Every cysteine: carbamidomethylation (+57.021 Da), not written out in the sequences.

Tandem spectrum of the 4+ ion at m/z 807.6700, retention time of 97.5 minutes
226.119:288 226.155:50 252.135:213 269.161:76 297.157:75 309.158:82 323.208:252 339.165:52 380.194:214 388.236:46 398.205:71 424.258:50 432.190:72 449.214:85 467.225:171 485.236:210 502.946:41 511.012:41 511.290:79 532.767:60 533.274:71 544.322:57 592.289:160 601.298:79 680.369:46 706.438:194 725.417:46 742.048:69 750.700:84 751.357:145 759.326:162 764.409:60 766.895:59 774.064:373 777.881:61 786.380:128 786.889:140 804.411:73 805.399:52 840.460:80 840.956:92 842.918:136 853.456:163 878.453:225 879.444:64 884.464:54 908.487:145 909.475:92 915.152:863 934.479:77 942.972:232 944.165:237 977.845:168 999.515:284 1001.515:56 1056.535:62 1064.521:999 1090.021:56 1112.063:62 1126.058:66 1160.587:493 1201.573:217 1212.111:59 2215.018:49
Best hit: AGPATSPPKTPPQLEALQELHPYMEGAQLR (99%)
Monoisotopic mass: 3226.6445 Da; Precursor error: +2.0 ppm; Protein: Nucleolar pre-ribosomal-associated protein 1 (URB1, O60287); Protein's organism: Homo sapiens; Precursor neutral mass: 3226.651 Da; Stretches of unproven order: A1-P3, P7-T10, P12-Q13, Q18-L20, P22-Y23, M24-E25, G26-R30
Fragment ions:
226.119 288 b3
226.155 50 internal-PK
252.135 213 ?
269.161 76 a4
297.157 75 b4
309.158 82 ?
323.208 252 internal-PPK
339.165 52 ?
380.194 214 b5-H2O
388.236 46 ?
398.205 71 b5
424.258 50 internal-PPKT
432.190 72 ?
449.214 85 ?
467.225 171 b6-H2O
485.236 210 b6
502.946 41 ?
511.012 41 ?
511.290 79 ?
532.767 60 y9++
533.274 71 ?
544.322 57 y5
592.289 160 y10-H2O++
601.298 79 y10++
680.369 46 ?
706.438 194 ?
725.417 46 ?
742.048 69 ?
750.700 84 ?
751.357 145 ?
759.326 162 ?
764.409 60 ?
766.895 59 ?
774.064 373 y20+++
777.881 61 y13-NH3++
786.380 128 y13++
786.889 140 y13++ isotope
804.411 73 y7
805.399 52 ?
840.460 80 ?
840.956 92 ?
842.918 136 y14++
853.456 163 ?
878.453 225 y15++
879.444 64 ?
884.464 54 b18-NH3++
908.487 145 b10
909.475 92 ?
915.152 863 y24+++
934.479 77 ?
942.972 232 y16++
944.165 237 y25+++
977.845 168 y26+++
999.515 284 y17++
1001.515 56 y27+++
1056.535 62 ?
1064.521 999 y9
1090.021 56 ?
1112.063 62 y19++
1126.058 66 ?
1160.587 493 y20++
1201.573 217 y10
1212.111 59 ?
2215.018 49 ?

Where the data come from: The sample material stems from Homo sapiens. Sample conditions: treatment: SP1 motif DNA; method: label-free; reduction/alkylation: DTT and iodoacetamide. The digesting enzyme was trypsin. Fragmentation by HCD.